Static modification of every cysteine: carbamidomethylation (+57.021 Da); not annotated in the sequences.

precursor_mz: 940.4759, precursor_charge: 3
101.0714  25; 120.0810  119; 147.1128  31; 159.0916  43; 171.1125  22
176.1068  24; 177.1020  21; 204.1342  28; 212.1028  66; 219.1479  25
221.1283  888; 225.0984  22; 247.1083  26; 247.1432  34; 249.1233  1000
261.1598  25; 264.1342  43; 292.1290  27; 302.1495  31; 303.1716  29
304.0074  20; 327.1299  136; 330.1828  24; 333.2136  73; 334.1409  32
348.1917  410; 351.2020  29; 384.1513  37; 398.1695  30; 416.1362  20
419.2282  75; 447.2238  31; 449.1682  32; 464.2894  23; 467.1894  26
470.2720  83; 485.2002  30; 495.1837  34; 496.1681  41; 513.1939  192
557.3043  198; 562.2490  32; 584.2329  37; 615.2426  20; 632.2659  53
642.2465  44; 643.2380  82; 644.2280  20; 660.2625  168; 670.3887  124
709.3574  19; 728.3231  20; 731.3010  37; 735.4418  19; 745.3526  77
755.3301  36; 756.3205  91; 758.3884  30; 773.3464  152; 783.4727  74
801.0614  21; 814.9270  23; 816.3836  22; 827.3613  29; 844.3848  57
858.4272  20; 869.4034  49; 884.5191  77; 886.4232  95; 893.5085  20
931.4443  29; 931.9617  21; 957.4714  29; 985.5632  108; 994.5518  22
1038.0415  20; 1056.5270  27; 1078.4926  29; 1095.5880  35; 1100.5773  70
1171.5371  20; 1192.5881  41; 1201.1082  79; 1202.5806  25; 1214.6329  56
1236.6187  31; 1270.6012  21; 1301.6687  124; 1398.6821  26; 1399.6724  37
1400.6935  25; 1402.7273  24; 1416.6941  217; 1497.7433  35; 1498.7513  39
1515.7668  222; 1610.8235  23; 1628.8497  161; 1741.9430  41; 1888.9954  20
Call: TFVAPNDGEFIIVDSNDTTLLSHSVK (confidence 0.99)
Formula: C125H195N31O43; Calculated monoisotopic mass: 2818.4025 Da; Backbone bonds with an ion: 19 of 25; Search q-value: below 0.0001
Ion assignments: y1 = 147.11, y3 = 333.21, y4 = 470.27, y5 = 557.30, y6 = 670.39, y7 = 783.47, y8 = 884.52, y9 = 985.56, y11 = 1214.63, y12 = 1301.67, y13 = 1416.69, y14 = 1515.77, y14++ = 758.39, y15 = 1628.85, y15++ = 814.93, y16 = 1741.94, y17 = 1889.00, y19++ = 1038.04, y22++ = 1201.11, y23++ = 1236.62, b2 = 249.12, b3 = 348.19, b4 = 419.23, b7 = 745.35, b10 = 1078.49, y13-H2O = 1398.68, y13-NH3 = 1399.67, y14-H2O = 1497.74, y14-NH3 = 1498.75, y22-NH3++ = 1192.59, b3-H2O = 330.18, b7-NH3 = 728.32, a2 = 221.13, int VA = 171.11, int PN = 212.10, int FV-CO = 219.15, int SH = 225.10, int FV = 247.14, int FI = 261.16, int PND = 327.13, int GEF = 334.14, int PNDG = 384.15, int APND = 398.17, int GEFI = 447.22, int DGEF = 449.17, int PNDGE = 513.19, int PNDGEF = 660.26, imm(F) = 120.08

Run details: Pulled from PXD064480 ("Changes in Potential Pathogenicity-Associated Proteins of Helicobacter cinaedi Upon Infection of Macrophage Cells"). The sample comes from Helicobacter cinaedi CCUG 18818 = ATCC BAA-847. Experimental condition: strain: ATCC BAA-847. The proteins underwent trypsin digestion. Measurements were performed with Q Exactive HF as the instrument.